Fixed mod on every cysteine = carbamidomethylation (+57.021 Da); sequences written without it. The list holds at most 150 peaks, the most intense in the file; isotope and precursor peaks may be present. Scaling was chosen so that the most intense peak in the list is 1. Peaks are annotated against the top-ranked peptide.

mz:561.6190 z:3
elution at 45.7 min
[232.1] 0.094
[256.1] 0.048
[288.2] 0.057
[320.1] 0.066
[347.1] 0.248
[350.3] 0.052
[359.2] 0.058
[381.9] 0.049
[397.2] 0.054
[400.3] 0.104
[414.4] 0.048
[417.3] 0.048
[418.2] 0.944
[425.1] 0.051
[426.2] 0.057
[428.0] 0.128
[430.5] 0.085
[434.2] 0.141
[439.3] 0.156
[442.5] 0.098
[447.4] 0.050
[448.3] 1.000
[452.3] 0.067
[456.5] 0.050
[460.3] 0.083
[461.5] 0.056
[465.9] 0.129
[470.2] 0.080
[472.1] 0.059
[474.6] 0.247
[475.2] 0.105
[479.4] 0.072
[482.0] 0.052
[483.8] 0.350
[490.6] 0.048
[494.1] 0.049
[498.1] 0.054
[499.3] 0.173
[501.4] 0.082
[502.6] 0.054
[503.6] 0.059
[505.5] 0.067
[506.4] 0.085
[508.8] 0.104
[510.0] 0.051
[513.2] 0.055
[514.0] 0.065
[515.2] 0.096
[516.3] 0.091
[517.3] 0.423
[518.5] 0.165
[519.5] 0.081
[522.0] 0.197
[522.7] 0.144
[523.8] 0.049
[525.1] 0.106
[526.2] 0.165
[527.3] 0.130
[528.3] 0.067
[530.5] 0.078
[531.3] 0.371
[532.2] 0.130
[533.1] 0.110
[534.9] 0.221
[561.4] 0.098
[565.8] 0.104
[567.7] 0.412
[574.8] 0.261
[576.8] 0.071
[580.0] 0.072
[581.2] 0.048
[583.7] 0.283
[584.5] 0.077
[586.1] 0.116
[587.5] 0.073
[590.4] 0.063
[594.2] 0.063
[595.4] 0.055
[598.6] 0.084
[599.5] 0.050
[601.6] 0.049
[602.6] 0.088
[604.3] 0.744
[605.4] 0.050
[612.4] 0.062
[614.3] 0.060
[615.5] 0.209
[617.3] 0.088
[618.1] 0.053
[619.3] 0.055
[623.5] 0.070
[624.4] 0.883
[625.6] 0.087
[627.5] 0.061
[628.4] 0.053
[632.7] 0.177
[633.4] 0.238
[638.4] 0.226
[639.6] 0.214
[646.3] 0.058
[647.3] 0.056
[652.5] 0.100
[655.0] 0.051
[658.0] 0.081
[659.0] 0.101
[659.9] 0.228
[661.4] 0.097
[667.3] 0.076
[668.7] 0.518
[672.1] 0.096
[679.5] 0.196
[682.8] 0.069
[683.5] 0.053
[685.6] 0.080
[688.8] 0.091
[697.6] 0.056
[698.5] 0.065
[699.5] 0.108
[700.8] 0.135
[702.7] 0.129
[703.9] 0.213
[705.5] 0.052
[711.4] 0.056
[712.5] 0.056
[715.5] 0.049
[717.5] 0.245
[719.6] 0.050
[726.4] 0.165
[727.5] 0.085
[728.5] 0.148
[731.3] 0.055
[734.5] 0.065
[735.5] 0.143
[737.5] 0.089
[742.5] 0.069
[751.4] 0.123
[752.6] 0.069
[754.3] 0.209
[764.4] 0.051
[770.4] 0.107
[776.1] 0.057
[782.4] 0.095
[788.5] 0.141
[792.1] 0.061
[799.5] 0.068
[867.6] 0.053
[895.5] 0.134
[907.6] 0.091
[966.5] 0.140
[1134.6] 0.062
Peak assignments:
232.1	y2
347.1	y3
418.2	y4
517.3	y5
604.3	y6
717.5	y7
788.5	y8
782.4	b8
895.5	b9
448.3	b9++
966.5	b10
483.8	b10++
583.7	b12++
633.4	b13++
668.7	b14++
726.4	b15++
499.3	y5-H2O
531.3	b11-H2O++
624.4	b13-H2O++
605.4	y6 isotope
Potential peptides:
1. DLHGSQGSLALSVADGR 99%
Formula: C69H115N23O26
Precursor error: -1.9 ppm
Bond coverage: 8 of 16
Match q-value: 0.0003
Source protein: Isoform 2 of Erbin (Erbin, Q80TH2-2)
Residues: 1227-1243
Protein's organism: Mus musculus
Precursor neutral mass: 1681.835 Da
Order not shown by the fragments: D1-S8, G16-R17

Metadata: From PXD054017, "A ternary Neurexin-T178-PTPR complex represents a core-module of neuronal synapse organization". Species listed for the study: Mus musculus and Rattus norvegicus. Digestion was done with trypsin. The data were collected using CID fragmentation. MS2 resolution: low (0.5 m/z tolerance).